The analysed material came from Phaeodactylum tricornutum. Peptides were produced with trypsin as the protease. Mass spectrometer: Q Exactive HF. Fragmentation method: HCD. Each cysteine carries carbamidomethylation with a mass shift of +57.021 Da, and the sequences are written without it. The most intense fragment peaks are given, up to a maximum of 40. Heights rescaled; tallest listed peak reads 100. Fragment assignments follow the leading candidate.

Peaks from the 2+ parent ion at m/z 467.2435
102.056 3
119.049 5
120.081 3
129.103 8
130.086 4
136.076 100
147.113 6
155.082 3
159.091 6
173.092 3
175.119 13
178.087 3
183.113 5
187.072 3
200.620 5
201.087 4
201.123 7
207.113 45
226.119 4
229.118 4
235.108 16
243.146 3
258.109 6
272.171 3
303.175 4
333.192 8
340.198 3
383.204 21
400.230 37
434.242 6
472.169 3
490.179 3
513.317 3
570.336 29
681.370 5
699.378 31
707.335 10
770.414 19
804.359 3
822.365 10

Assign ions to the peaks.
175.12: y1
303.18: y3
400.23: y4
200.62: y4^2
513.32: y5
570.34: y6
699.38: y7
770.41: y8
235.11: b2
383.20: y4-NH3
681.37: y7-H2O
207.11: a2
155.08: internal PG
173.09: internal AE-CO
187.07: internal EG
201.09: internal AE
226.12: internal PGA
258.11: internal AEG
102.06: imm. E
136.08: imm. Y

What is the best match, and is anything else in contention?
YAEGLPGAR
Confidence in the match: very strong

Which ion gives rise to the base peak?
m/z 136.076, ion imm. Y, the immonium ion of tyrosine.